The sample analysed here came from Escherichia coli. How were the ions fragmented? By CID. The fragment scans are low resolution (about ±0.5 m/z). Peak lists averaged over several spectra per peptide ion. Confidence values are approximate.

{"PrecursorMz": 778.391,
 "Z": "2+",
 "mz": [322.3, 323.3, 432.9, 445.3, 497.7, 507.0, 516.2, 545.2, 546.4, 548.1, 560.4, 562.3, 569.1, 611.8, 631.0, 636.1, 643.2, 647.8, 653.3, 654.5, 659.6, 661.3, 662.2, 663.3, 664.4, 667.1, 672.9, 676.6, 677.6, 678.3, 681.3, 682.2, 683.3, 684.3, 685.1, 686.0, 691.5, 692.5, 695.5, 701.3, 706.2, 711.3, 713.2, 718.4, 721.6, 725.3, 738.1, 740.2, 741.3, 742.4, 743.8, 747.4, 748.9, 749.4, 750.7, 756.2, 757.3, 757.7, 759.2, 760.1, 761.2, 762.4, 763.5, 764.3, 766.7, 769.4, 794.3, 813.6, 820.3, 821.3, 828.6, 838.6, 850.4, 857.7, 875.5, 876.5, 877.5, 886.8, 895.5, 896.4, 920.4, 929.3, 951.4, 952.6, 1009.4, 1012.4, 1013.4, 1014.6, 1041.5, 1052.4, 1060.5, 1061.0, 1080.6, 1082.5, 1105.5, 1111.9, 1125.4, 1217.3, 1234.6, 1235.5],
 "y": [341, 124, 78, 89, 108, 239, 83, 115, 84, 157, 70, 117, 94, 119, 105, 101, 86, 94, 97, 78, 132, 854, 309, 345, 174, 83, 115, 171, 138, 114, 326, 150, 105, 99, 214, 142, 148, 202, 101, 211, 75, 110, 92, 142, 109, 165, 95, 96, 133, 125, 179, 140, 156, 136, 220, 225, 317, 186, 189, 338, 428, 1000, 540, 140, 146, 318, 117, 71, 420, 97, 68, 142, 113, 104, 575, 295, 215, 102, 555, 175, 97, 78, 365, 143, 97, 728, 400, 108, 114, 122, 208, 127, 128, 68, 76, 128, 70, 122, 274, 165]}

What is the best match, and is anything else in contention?
GEEEVHLTPIEFR
Reliability: 99%

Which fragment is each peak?
322.3 [y2] | 445.3 [b4] | 507.0 [y8^2+] | 516.2 [a5] | 661.3 [y5] | 662.2 [y5 isotope] | 663.3 [b6-18] | 664.4 [b6-18 isotope] | 681.3 [b6] | 682.2 [b6 isotope] | 762.4 [y6] | 763.5 [y6 isotope] | 769.4 [prec-18^2+] | 794.3 [b7] | 875.5 [y7] | 876.5 [y7 isotope] | 895.5 [b8] | 896.4 [b8 isotope] | 1012.4 [y8] | 1013.4 [y8 isotope] | 1105.5 [b10] | 1234.6 [b11] | 1235.5 [b11 isotope]

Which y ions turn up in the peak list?
y2, y5, y6, y7 and y8.

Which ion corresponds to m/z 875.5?
For m/z 875.5, the assignment is y7: the last 7 residues (LTPIEFR), charge 1+.

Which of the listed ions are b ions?
b4, b6, b7, b8, b10 and b11.

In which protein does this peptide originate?
KDP operon transcriptional regulatory protein KdpE (kdpE, P21866), residues 146 to 158.